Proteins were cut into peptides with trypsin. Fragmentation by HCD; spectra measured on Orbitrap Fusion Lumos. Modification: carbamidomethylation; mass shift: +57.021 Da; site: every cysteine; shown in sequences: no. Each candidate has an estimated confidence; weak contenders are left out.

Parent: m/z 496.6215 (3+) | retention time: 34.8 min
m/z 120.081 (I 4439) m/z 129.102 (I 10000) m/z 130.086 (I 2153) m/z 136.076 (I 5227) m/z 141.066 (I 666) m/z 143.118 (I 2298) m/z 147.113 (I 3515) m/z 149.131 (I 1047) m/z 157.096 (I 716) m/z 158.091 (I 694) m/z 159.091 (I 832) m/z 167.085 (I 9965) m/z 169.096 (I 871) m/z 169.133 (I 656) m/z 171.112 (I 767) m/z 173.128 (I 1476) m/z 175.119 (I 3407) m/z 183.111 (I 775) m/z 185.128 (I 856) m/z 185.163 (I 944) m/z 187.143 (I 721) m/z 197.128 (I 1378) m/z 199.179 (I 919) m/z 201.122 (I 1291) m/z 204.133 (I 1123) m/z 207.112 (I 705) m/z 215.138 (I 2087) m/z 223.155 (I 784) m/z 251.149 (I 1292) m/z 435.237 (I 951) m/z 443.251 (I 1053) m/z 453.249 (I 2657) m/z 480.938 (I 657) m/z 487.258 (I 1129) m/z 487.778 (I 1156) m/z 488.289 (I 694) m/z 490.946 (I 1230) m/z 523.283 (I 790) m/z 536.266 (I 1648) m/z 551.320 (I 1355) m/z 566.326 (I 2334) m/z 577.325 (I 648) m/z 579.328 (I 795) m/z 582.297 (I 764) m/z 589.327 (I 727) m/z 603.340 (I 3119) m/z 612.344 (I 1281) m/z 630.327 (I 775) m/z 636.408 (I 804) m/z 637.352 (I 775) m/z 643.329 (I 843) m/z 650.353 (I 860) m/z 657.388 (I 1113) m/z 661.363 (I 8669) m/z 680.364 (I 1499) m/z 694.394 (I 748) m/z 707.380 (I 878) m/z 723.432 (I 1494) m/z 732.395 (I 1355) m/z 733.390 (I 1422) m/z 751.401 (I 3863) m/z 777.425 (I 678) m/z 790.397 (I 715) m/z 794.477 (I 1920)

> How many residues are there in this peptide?
Peptide length = 13 residues.

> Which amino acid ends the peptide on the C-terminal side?
Residue: lysine (K).

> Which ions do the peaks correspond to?
y1+ +K 147.11, y5+ 636.41, y6+ +S 723.43, y7+ +A 794.48, b2+ +HI 251.15, b4+ +TT 453.25, b5+ +L 566.33, b6+ +Q 694.39, y1-H2O+ 129.10, y1-NH3+ 130.09, b4-H2O+ 435.24, a2+ 223.16, p-NH3+++ 490.95, imm F 120.08

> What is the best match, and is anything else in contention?
HITTLQASFLTKK [99%]

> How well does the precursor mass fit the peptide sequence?
That is an error of -5.4 ppm, since the calculated m/z is 496.6242.

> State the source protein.
Ras-related protein Rab-21 (RAB21, Q9UL25), residues 48 to 60.

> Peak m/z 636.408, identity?
The signal at m/z 636.408 is annotated y5+: the last 5 residues (FLTKK), charge 1+.

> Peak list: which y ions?
y1, y5, y6 and y7.